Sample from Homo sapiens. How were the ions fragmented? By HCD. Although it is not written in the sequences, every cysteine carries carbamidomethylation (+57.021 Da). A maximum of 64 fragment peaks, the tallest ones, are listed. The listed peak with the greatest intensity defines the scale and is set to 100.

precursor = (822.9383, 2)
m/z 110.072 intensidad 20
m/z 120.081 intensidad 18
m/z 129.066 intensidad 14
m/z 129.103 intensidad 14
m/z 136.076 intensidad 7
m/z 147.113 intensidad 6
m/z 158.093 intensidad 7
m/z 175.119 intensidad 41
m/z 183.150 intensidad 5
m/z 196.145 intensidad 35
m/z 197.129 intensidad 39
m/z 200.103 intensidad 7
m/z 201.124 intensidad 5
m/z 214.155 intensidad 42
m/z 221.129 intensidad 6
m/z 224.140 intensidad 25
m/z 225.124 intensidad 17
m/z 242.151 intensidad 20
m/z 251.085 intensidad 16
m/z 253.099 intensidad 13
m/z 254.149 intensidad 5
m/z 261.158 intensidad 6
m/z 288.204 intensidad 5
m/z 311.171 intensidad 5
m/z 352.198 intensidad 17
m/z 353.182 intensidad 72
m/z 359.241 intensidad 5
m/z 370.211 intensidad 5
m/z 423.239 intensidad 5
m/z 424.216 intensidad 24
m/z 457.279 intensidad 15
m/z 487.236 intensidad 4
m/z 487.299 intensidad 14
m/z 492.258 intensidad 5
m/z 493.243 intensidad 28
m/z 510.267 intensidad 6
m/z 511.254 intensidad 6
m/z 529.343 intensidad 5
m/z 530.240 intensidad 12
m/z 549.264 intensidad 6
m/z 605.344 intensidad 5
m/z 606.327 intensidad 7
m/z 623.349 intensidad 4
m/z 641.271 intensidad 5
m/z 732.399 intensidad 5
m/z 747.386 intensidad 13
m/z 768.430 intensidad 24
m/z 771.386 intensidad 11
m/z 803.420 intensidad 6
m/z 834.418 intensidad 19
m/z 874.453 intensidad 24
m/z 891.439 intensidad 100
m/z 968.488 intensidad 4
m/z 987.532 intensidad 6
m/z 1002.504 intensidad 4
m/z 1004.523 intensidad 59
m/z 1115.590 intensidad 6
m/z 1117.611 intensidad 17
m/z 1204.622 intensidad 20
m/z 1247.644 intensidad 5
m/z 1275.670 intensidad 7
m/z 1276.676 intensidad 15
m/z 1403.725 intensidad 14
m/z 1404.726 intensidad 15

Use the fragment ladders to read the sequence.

Given a precursor m/z of 822.9383 and a charge of 2+, the neutral mass equals 1643.862 Da.

From a start of water plus a proton (19.018), the y ions read from the C-terminal end:
y1 175.119: +156.101 = R
y2 288.204: +113.085 = L/I
y3 359.241: +71.037 = A
y4 487.299: +128.058 = Q
y6 747.386: +260.087 = a gap that fits E + M (order open)
y7 834.418: +87.032 = S
y8 891.439: +57.021 = G
y9 1004.523: +113.084 = L/I
y10 1117.611: +113.088 = L/I
y12 1275.670: +158.059 = a gap that fits A + S, or G + T (order open)
y13 1403.725: +128.055 = Q
What remains between the final y ion and the whole peptide (MH+)? 241.14 = a gap that fits L/I + Q (order open)

Reading the b ions from the N-terminus, with a proton (1.007) as the start:
b2 242.151: +241.144 = a gap that fits L/I + Q (order open)
b3 370.211: +128.060 = Q

These singly charged ions give only part of the sequence: [241.144]Q[158.059]LLGS[260.087]QALR. Leu and Ile weigh the same, so both are written L.

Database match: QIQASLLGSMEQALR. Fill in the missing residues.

Gap 241.144 -> QI (241.143)
Gap 158.059 -> AS (158.069)
Gap 260.087 -> ME (260.083)
Total: 1643.866 Da calculated, 1643.862 Da from the precursor.

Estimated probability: 99%
Ions assigned: y_1-NH3 at 158.093, y_1 at 175.119, int(QA) at 200.103, int(SL) at 201.124, a_2 at 214.155, b_2-H2O at 224.140, b_2-NH3 at 225.124, b_2 at 242.151, y_2 at 288.204, b_3-H2O at 352.198, b_3-NH3 at 353.182, y_3 at 359.241, b_3 at 370.211, b_4-H2O at 423.239, b_4-NH3 at 424.216, y_4 at 487.299, b_5-H2O at 510.267, b_5-NH3 at 511.254, b_6-H2O at 623.349, y_6 at 747.386, y_7 at 834.418, y_8 at 891.439, y_9 at 1004.523, y_10 at 1117.611, y_12 at 1275.670, y_13 at 1403.725, y_13 13C at 1404.726